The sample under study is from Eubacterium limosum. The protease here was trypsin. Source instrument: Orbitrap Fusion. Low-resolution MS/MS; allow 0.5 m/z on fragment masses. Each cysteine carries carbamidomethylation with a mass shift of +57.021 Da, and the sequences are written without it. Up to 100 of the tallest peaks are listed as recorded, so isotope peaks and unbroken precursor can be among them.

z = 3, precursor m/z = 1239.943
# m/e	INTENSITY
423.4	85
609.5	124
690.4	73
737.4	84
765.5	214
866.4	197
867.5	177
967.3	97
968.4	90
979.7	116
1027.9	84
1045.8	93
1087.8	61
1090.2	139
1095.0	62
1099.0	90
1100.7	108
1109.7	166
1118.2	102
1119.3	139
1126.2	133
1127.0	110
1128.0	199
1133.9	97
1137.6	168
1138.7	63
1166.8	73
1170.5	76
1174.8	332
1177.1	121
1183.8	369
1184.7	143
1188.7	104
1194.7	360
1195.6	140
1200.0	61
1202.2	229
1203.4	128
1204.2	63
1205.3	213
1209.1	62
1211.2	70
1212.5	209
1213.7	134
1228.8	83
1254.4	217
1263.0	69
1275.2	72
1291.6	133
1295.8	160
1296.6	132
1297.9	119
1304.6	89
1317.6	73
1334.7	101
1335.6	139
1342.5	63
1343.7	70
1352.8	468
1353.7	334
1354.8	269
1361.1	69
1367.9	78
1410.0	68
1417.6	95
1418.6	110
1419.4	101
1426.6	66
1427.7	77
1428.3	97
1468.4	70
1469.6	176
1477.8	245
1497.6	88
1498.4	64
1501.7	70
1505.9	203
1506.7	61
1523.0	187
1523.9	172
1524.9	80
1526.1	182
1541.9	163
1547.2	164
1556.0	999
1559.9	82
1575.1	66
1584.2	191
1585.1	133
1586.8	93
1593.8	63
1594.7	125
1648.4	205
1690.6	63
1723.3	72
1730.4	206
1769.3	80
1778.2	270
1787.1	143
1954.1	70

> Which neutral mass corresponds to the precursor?
First m/z − 1.00728, then × 3: 3716.807 Da.

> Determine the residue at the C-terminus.
K = lysine.

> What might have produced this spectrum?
{"ATTGPEIWEDTDGKVDYFVAGIGTGGTITGVGEYLK": 0.99}

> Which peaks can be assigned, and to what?
y3 (423.4); y5 (609.5); y6-18 (690.4); y7 (765.5); y8 (866.4); y9 (979.7); b21-18^2 (1118.2); b21^2 (1127.0); y11 (1137.6); y11+i (1138.7); b22-18^2 (1174.8); b22^2 (1183.8); y12 (1194.7); y12+i (1195.6); y13 (1295.8); y14 (1352.8); y14+i (1353.7); b28^2 (1426.6); b29-18^2 (1468.4); b14 (1501.7); b30^2 or y16-17 (1505.9); y17 (1593.8); b33^2 (1648.4)

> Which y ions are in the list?
y3, y5, y7, y8, y9, y11, y12, y13, y14 and y17.